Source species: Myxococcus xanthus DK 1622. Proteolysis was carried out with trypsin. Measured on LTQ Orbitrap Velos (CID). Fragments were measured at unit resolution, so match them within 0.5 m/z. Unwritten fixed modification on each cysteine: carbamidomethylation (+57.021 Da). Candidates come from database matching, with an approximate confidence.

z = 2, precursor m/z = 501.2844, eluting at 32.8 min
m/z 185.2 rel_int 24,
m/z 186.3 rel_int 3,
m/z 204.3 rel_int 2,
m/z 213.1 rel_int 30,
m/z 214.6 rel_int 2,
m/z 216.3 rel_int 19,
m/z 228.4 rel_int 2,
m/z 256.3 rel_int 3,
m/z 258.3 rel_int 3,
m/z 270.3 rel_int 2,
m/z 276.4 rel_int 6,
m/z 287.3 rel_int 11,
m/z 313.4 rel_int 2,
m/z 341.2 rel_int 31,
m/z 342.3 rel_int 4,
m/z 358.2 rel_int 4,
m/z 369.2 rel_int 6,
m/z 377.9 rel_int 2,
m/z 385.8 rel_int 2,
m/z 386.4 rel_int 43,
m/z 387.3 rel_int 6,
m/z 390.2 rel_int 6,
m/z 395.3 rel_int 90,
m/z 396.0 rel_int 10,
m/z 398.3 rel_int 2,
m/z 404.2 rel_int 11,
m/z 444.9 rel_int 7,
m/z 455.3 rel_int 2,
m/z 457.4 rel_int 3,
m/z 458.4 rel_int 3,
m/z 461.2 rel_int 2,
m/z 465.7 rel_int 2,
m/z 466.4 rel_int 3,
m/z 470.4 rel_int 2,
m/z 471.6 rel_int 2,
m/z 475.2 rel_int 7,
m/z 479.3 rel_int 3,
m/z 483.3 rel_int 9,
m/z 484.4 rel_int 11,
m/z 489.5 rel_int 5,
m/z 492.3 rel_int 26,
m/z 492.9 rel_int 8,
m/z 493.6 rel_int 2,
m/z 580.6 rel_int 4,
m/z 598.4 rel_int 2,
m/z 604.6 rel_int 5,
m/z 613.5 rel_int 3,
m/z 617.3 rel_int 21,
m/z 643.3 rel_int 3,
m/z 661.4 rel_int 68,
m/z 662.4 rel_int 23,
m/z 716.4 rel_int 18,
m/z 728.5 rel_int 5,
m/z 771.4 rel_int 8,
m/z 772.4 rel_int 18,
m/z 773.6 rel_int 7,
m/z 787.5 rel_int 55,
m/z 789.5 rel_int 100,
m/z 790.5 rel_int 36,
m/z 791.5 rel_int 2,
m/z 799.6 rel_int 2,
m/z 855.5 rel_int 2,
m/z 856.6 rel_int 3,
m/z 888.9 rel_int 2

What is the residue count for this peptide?
Its length is 9 residues.

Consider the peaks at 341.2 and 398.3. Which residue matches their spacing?
The spacing of 57.1 matches glycine (G), whose residue mass is 57.0.

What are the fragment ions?
y3 = 404.2 | y6 = 661.4 | y7 = 789.5 | y7^2 = 395.3 | y8^2 = 444.9 | b2 = 213.1 | b3 = 341.2 | b4 = 398.3 | b6 = 598.4 | b8 = 855.5 | y6-H2O = 643.3 | y7-H2O = 771.4 | y7-NH3 = 772.4 | y7-H2O^2 = 386.4 | a2 = 185.2 | precursor-H2O^2 = 492.3 | y6 M+1 = 662.4 | y7-NH3 M+1 = 773.6 | y7 M+1 = 790.5

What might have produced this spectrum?
LVQGTVQEK, 0.99